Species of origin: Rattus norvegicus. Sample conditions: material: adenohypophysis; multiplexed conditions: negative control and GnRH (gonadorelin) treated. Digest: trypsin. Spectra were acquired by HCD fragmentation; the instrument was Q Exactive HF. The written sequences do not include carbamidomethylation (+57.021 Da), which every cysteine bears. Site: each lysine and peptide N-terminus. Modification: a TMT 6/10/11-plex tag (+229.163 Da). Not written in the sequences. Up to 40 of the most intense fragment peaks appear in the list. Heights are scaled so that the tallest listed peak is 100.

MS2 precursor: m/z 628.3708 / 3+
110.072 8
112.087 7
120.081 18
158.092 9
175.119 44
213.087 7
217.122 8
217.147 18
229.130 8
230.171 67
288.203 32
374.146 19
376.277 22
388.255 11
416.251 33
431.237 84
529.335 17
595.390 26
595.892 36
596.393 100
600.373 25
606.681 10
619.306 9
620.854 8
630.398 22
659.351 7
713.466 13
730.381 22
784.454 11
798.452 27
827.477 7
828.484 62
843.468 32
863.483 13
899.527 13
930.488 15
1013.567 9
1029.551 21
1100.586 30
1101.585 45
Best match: LAVGNIRPESLSEIR
P(correct): 60%
Alternative assignments: nothing close
Fragment matches: 112.087 -> imm. R-NH3; 158.092 -> y1-NH3; 175.119 -> y1; 230.171 -> cleaved tag; 288.203 -> y2; 798.452 -> b13^2; 930.488 -> y8